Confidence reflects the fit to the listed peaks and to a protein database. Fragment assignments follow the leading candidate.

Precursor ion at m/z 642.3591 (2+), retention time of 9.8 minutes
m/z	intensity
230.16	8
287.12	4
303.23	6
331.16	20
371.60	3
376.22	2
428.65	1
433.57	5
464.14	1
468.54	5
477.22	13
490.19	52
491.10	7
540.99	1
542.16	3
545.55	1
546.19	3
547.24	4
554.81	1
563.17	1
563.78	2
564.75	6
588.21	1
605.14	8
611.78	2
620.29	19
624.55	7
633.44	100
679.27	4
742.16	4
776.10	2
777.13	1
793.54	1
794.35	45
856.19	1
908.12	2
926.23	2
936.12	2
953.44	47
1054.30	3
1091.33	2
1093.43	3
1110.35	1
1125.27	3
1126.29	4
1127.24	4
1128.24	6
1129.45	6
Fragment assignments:
331.16  b1
371.60  y5²⁺
376.22  y1
477.22  y7²⁺
490.19  y3
491.10  y3+i
542.16  b3
605.14  y4
633.44  precursor-H2O²⁺
679.27  b4
794.35  b5
953.44  y7
Peptide call: (tmt)-TPNHDGGK(tmt)
Certainty: 0.99
Alternatives: none
Chemical formula: C49[13C]8H92N14[15N]2O17 | Error: +0.1 ppm | Matched intensity: 71% | Cleavages seen: 5 of 7 | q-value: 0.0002 | Observed mass: 1282.704 Da | Residues the ladder does not order: P2-N3

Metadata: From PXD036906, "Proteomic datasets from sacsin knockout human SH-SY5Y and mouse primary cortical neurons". In terms of species, the sample is from Mus musculus. Proteolysis was carried out with trypsin. Method used for fragmentation: CID. Expect fragment mass errors of up to 0.5 m/z.